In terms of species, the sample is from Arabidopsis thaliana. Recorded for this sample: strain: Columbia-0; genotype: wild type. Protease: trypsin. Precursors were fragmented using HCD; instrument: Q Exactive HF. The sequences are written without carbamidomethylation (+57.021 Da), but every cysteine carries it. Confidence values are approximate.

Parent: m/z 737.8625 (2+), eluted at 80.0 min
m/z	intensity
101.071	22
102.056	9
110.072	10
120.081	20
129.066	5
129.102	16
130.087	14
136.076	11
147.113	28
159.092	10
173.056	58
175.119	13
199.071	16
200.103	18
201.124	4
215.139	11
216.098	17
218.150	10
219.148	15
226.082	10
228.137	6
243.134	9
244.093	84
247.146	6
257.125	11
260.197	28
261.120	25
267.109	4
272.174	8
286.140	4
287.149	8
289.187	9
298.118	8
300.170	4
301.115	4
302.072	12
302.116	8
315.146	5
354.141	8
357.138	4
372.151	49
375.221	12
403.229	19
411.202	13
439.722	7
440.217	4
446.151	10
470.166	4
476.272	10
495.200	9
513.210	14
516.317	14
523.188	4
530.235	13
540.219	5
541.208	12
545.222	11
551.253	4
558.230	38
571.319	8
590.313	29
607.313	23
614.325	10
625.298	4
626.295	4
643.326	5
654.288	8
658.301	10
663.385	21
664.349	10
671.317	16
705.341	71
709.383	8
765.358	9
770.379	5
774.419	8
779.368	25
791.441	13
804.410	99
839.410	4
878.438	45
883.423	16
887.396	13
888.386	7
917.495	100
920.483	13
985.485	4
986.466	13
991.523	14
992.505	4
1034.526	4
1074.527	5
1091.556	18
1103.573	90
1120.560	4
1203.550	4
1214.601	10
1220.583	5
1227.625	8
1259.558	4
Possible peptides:
* DGAQWLVDNTDIK, probability 99%
Calculated monoisotopic mass: 1473.7100 Da
Error: +0.3 ppm
Order not shown by the fragments: D1-G2
Assigned peaks: 147.113 y1 | 260.197 y2 | 375.221 y3 | 476.272 y4 | 590.313 y5 | 705.341 y6 | 804.410 y7 | 917.495 y8 | 1103.573 y9 | 173.056 b2 | 244.093 b3 | 372.151 b4 | 558.230 b5 | 671.317 b6 | 770.379 b7 | 129.102 y1-H2O | 130.087 y1-NH3 | 1214.601 y10-NH3 | 607.313 y10-H2O²⁺ | 643.326 y11-NH3²⁺ | 226.082 b3-H2O | 354.141 b4-H2O | 540.219 b5-H2O | 541.208 b5-NH3 | 654.288 b6-NH3 | 216.098 a3 | 530.235 a5 | 129.066 int GA | 200.103 int AQ | 257.125 int GAQ | 272.174 int WL-CO | 287.149 int QW-CO | 300.170 int WL | 315.146 int QW | 446.151 int DNTD | 101.071 Imm-Q | 159.092 Imm-W